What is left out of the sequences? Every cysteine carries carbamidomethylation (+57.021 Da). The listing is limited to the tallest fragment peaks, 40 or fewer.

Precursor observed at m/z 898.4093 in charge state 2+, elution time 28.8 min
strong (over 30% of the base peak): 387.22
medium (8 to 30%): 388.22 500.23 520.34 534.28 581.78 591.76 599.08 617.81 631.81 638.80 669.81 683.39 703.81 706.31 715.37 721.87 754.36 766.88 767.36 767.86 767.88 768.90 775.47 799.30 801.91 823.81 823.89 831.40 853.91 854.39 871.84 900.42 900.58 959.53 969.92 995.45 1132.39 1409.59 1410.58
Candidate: KLSGGDDDAAGQFFPEAA
Est. probability: 60%
Precursor neutral mass: 1794.804 Da
Ions assigned: 387.22 [y4]; 388.22 [y4 iso1]; 534.28 [y5]; 631.81 [b13^2]; 1409.59 [b14]; 1410.58 [y14]

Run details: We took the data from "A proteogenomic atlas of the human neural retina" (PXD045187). The analysed material came from Homo sapiens. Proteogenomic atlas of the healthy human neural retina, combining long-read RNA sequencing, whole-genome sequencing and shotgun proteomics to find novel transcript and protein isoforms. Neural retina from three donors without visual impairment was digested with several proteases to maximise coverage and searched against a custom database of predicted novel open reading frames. Proteins were proteolysed with chymotrypsin. Instrument used: timsTOF Pro 2. Low-resolution MS/MS; allow 0.5 m/z on fragment masses.